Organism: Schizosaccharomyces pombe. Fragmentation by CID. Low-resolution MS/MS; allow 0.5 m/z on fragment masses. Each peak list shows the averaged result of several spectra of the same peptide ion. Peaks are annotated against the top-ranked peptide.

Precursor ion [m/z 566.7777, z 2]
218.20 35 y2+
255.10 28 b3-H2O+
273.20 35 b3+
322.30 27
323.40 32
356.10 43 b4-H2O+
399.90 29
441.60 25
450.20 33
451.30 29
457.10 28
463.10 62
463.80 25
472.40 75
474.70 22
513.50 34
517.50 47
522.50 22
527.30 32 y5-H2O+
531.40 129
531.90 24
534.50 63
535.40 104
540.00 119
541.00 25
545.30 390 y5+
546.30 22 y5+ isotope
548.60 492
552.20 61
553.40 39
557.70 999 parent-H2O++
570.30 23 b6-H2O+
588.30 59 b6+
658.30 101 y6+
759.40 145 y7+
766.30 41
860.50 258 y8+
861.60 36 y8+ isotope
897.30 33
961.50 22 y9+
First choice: NGTTTIPDDAK
Certainty: high, 99%
Molecular formula: C46H77N13O20; Theoretical neutral mass: 1131.5408 Da; From protein: Isocitrate dehydrogenase [NAD] subunit 2, mitochondrial (idh2, Q9USP8); Position in protein: 89-99; Order taken from the database: N1-G2, P7-D9, A10-K11